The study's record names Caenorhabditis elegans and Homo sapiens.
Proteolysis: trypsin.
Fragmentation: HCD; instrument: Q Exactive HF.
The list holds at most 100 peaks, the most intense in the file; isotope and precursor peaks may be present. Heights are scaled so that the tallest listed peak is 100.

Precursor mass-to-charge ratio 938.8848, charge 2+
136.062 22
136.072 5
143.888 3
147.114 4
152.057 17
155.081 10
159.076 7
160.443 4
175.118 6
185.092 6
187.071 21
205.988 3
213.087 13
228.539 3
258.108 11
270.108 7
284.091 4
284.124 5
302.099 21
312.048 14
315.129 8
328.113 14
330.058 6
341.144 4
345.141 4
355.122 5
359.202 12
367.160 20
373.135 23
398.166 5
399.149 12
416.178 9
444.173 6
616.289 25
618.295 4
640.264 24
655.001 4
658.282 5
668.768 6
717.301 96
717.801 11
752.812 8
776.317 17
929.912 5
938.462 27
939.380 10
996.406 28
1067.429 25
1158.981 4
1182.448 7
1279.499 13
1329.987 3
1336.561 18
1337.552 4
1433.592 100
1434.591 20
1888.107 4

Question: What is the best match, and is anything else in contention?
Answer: GEDAAPGPDAGYC[Carbamidomethyl]PC[Carbamidomethyl]PSR (99%)

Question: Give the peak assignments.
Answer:
int PG 155.08
a2+ 159.08
y1+ 175.12
int PS 185.09
b2+ 187.07
int PD 213.09
int DAA 258.11
int GPD 270.11
b3-H2O+ 284.09
int PDA 284.12
b3+ 302.10
int GPDA 341.14
a4+ 345.14
b4-H2O+ 355.12
y3+ 359.20
int PGPD 367.16
b4+ 373.14
a5+ 416.18
b5+ 444.17
y5+ 616.29
y11++ 640.26
y12++ 668.77
y13++ 717.30
y13++ 13C 717.80
y14++ 752.81
y6+ 776.32
y8+ 996.41
y9+ 1067.43
y10+ 1182.45
y11+ 1279.50
y12+ 1336.56
y13+ 1433.59
y13+ 13C 1434.59

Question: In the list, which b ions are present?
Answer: b2, b3, b4 and b5.

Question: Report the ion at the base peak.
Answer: m/z 1433.592 is due to y13+, that is, the last 13 residues (PGPDAGYCPCPSR), charge 1+.

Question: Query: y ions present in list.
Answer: y1, y3, y5, y6, y8, y9, y10, y11, y12, y13 and y14.

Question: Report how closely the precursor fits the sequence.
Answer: The m/z should be 938.8831 in theory, so the error is +1.8 ppm.